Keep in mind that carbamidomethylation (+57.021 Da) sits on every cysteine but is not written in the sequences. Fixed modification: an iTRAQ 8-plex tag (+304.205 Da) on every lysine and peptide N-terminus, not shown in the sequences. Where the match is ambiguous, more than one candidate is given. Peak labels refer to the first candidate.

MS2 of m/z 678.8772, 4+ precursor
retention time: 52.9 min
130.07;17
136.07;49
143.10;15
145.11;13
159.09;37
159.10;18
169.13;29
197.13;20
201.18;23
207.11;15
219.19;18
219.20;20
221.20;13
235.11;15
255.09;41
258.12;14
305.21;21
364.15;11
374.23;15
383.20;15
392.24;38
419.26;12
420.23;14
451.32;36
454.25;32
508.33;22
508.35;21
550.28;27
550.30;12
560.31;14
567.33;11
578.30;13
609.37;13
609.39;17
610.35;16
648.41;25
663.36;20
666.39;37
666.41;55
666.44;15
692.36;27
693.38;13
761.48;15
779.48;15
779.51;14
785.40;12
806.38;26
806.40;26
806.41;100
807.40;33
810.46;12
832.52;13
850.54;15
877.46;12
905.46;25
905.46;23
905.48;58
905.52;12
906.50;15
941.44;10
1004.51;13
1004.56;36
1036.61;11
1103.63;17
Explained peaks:
136.07  imm(Y)
305.21  tag ion
392.24  b1
451.32  y1
454.25  PVWA internal
508.35  y2
560.31  b2-H2O
567.33  PVWAI internal
609.39  y3
648.41  y4-H2O
666.41  y4
692.36  b3
761.48  y5-H2O
779.48  y5
806.41  b4
832.52  y6-H2O
850.54  y6
905.48  b5
1004.56  b6
1036.61  y7
Proposed sequence: SWNNVVLAYEPVWAIGTGK - secure
Theoretical neutral mass: 2711.4896 Da
Precursor mass error: -3.7 ppm
Intensity explained: 43%
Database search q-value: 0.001
Observed mass: 2711.480 Da
Specificity: one end was not made by the enzyme
Order not fixed by the main ion series: W2-N3, L7-V12

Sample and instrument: The origin of the sample is Arachis hypogaea. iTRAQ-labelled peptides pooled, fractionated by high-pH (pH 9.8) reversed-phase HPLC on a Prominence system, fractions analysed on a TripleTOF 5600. Sample conditions: run type: fraction series; material: shell; extract: high-pH reversed-phase peptide fraction; itraq channels: mixed treatment conditions. Digestion protease: trypsin. The measurements were made on TripleTOF 5600.